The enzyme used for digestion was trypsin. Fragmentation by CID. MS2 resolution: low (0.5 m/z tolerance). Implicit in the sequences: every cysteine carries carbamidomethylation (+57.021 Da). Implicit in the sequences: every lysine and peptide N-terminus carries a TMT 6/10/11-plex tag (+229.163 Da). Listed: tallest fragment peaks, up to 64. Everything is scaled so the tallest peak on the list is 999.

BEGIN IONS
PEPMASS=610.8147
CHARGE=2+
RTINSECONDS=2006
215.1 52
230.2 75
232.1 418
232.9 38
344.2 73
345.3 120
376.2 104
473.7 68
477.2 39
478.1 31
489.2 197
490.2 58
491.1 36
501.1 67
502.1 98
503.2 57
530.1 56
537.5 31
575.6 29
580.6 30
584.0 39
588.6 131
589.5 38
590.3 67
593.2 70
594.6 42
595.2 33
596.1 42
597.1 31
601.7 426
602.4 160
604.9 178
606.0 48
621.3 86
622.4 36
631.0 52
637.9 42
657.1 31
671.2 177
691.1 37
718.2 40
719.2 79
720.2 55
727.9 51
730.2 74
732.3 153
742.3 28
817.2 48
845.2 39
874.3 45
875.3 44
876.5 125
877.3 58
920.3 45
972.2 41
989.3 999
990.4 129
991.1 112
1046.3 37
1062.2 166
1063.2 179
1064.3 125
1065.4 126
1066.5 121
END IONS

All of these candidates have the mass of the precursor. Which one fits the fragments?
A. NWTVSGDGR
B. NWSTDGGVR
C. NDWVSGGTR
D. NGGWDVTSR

Best fit: A

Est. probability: 99%
Fragment ions: [(215.1, "y2-NH3+"), (232.1, "y2+"), (344.2, "b1+"), (502.1, "a2+"), (530.1, "b2+"), (590.3, "y6+"), (601.7, "parent-H2O++"), (730.2, "b4+"), (874.3, "b6+"), (989.3, "b7+"), (990.4, "b7+ isotope"), (1046.3, "b8+")]